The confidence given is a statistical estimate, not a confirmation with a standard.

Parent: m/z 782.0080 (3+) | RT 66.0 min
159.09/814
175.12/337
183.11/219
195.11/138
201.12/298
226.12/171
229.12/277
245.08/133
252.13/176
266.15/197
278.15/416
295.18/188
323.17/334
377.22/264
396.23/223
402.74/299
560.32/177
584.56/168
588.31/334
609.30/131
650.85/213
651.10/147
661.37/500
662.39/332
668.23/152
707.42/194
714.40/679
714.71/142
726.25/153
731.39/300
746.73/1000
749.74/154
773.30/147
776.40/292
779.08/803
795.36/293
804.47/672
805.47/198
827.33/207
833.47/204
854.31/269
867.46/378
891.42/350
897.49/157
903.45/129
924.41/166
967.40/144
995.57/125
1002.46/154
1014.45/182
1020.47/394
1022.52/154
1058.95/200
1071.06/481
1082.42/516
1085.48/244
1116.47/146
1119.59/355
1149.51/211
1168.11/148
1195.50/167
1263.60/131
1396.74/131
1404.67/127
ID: LDWGDDHDGALEEDDGGGLVMK (90%)
Modifications: none
Elemental formula: C98H146N26O39S
Mass error: +2.6 ppm
Explained intensity: 27%
Backbone bonds with an ion: 9 of 21
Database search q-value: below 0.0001
Source protein: DmX-like protein 2 (Dmxl2, Q8BPN8)
Position in protein: 1975-1996
Protein's organism: Mus musculus
Order taken from the database: L1-D2, W3-A10, G16-L19, M21-K22
Ion assignments:
159.09/814 imm. W
175.12/337 n/a
183.11/219 n/a
195.11/138 n/a
201.12/298 a2
226.12/171 n/a
229.12/277 b2
245.08/133 n/a
252.13/176 n/a
266.15/197 n/a
278.15/416 y2
295.18/188 n/a
323.17/334 n/a
377.22/264 y3
396.23/223 n/a
402.74/299 n/a
560.32/177 n/a
584.56/168 n/a
588.31/334 n/a
609.30/131 n/a
650.85/213 n/a
651.10/147 n/a
661.37/500 y7
662.39/332 n/a
668.23/152 n/a
707.42/194 n/a
714.40/679 n/a
714.71/142 n/a
726.25/153 n/a
731.39/300 n/a
746.73/1000 n/a
749.74/154 n/a
773.30/147 n/a
776.40/292 y8
779.08/803 n/a
795.36/293 n/a
804.47/672 n/a
805.47/198 n/a
827.33/207 n/a
833.47/204 n/a
854.31/269 n/a
867.46/378 n/a
891.42/350 y9
897.49/157 n/a
903.45/129 n/a
924.41/166 n/a
967.40/144 n/a
995.57/125 n/a
1002.46/154 y10-H2O
1014.45/182 n/a
1020.47/394 y10
1022.52/154 n/a
1058.95/200 n/a
1071.06/481 n/a
1082.42/516 b10
1085.48/244 n/a
1116.47/146 n/a
1119.59/355 n/a
1149.51/211 y11
1168.11/148 n/a
1195.50/167 b11
1263.60/131 n/a
1396.74/131 n/a
1404.67/127 n/a

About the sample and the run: In terms of species, the sample is from Mus musculus. Proteins were digested with trypsin. Peptides were fragmented with HCD and the spectra were recorded on Orbitrap Fusion Lumos.